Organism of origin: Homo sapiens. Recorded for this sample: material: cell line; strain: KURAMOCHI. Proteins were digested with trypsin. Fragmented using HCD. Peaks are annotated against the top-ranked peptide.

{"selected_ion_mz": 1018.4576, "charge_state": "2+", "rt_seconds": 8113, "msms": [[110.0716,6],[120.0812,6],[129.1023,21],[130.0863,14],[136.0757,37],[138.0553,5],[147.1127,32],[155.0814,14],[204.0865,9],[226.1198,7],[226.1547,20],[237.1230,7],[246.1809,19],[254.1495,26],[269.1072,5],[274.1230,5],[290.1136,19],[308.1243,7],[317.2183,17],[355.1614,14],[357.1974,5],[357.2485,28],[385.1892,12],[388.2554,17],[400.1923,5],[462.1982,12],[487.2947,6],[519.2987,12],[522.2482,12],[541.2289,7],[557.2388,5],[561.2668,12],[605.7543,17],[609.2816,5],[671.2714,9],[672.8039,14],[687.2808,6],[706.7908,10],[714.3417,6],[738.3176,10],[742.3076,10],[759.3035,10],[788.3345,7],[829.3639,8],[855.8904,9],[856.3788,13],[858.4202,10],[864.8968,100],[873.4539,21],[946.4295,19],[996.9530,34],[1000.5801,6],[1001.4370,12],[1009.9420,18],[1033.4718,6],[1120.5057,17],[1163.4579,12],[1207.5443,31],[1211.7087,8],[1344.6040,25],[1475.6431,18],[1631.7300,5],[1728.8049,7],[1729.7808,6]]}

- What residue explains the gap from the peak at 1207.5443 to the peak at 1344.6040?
  Difference 137.0597, in line with histidine (H) (residue mass 137.0589).

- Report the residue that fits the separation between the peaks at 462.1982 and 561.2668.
  Taking the difference yields 99.0686, in agreement with valine (V), residue mass 99.0684.

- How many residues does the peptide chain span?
  A total of 18 residues.

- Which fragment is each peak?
  147.11  y1
246.18  y2
317.22  y3
388.26  y4
519.30  y5
873.45  y8
1033.47  y9
1120.51  y10
1207.54  y11
1344.60  y12
672.80  y12(2+)
1475.64  y13
1631.73  y15
864.90  y16(2+)
946.43  y17(2+)
308.12  b2
462.20  b4
561.27  b5
829.36  b7
1163.46  b10
759.30  b13(2+)
129.10  y1-18
130.09  y1-17
855.89  y16-18(2+)
856.38  y16-17(2+)
290.11  b2-18
1009.94  parent-17(2+)
155.08  int. PG
226.12  int. PQ
254.15  int. PGV
269.11  int. MH
274.12  int. MAA
355.16  int. PQE
385.19  int. PGVM
522.25  int. PGVMH
557.24  int. PQEMA
609.28  int. PGVMHS
110.07  imm(H)
136.08  imm(Y)

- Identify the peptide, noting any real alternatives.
  [Carbamyl]-TYPGVMHSSC[Carbamidomethyl]PQEMAAVK 0.99